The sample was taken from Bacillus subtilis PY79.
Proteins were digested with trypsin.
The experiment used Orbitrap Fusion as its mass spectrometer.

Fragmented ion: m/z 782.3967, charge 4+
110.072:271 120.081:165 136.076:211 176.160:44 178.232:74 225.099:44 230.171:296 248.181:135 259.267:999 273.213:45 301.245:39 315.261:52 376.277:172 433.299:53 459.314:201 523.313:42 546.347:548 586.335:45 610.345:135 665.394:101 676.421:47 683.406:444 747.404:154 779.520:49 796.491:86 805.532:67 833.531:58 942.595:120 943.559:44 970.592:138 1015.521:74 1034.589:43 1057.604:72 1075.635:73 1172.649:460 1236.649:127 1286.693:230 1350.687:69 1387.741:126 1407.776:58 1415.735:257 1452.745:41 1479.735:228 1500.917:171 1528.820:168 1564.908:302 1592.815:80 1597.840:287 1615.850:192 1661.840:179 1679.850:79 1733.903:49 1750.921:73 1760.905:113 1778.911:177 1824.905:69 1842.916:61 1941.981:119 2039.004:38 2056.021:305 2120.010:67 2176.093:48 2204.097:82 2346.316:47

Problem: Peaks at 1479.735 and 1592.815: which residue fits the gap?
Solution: Taking the difference yields 113.080, in agreement with leucine or isoleucine (L/I), residue mass 113.084.

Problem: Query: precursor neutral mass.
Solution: The neutral mass is 3125.558 Da, from (m/z − 1.00728) × 4.

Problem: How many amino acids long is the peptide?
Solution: 19 residues long.

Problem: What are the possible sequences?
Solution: [TMT6plex]-M[Oxidation]K[TMT6plex]YHSNDEISYYNFLHSM[Oxidation]K[TMT6plex]
ID confidence: 0.99

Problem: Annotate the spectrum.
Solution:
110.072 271 imm H
120.081 165 imm F
136.076 211 imm Y
176.160 44 n/a
178.232 74 n/a
225.099 44 n/a
230.171 296 tag ion
248.181 135 n/a
259.267 999 n/a
273.213 45 n/a
301.245 39 n/a
315.261 52 n/a
376.277 172 y1
433.299 53 n/a
459.314 201 y2-CH4SO
523.313 42 y2
546.347 548 y3-CH4SO
586.335 45 n/a
610.345 135 y3
665.394 101 n/a
676.421 47 n/a
683.406 444 y4-CH4SO
747.404 154 y4
779.520 49 n/a
796.491 86 y5-CH4SO
805.532 67 n/a
833.531 58 b3-CH4SO
942.595 120 n/a
943.559 44 y6-CH4SO
970.592 138 b4-CH4SO
1015.521 74 n/a
1034.589 43 b4
1057.604 72 y7-CH4SO
1075.635 73 n/a
1172.649 460 n/a
1236.649 127 n/a
1286.693 230 b7-CH4SO
1350.687 69 b7
1387.741 126 n/a
1407.776 58 n/a
1415.735 257 b8-CH4SO
1452.745 41 n/a
1479.735 228 b8
1500.917 171 n/a
1528.820 168 b9-CH4SO
1564.908 302 n/a
1592.815 80 b9
1597.840 287 n/a
1615.850 192 b10-CH4SO
1661.840 179 b10-H2O
1679.850 79 b10
1733.903 49 n/a
1750.921 73 n/a
1760.905 113 n/a
1778.911 177 b11-CH4SO
1824.905 69 b11-H2O
1842.916 61 b11
1941.981 119 b12-CH4SO
2039.004 38 n/a
2056.021 305 b13-CH4SO
2120.010 67 b13
2176.093 48 n/a
2204.097 82 n/a
2346.316 47 n/a

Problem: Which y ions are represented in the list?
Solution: y1, y2, y3 and y4.

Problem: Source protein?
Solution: Spore outer coat protein B (cotB, I1ZIP5), residues 6 to 24; it is shared, with other genes numbering 1.

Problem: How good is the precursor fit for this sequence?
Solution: The theoretical m/z is 782.3963, which gives an error of +0.6 ppm.

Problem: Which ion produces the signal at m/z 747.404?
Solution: m/z 747.404, ion y4, the last 4 residues (HSMK), charge 1+.